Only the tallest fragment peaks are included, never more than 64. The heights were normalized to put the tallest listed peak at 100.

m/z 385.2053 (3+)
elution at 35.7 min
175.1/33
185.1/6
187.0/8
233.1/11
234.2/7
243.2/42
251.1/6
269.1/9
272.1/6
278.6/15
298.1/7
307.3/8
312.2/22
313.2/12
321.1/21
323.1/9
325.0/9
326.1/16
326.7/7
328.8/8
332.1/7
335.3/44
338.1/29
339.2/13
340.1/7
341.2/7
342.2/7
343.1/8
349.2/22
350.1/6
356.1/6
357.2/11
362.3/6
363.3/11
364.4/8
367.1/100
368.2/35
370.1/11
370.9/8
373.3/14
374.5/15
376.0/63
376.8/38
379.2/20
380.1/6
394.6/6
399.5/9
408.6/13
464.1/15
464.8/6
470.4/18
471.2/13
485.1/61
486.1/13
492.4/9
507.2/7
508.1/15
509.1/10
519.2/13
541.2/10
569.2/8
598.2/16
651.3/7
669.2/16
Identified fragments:
175.1 y(1)
243.2 y(3)^2+
307.3 y(5)^2+
321.1 b(3)-H2O or y(2)-NH3
335.3 b(7)^2+
338.1 y(2)
379.2 p-H2O^3+
408.6 b(8)^2+ or y(7)^2+
464.8 y(8)^2+
485.1 y(3)
486.1 y(3) M+1
541.2 b(5)
598.2 b(6)
651.3 b(7)-H2O
669.2 b(7)
Proposed sequence: KPISN[+0.9840]GAFYR
Probability: 65%
Not ruled out: none
Precursor neutral mass: 1152.594 Da

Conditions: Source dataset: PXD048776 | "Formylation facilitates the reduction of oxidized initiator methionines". organism=Escherichia coli. The sample: method: C18 nanoLC, Orbitrap Fusion Lumos, positive mode, DDA CID. Digestion enzyme: trypsin. For these spectra the fragmentation method was CID. Fragments were measured at unit resolution, so match them within 0.5 m/z.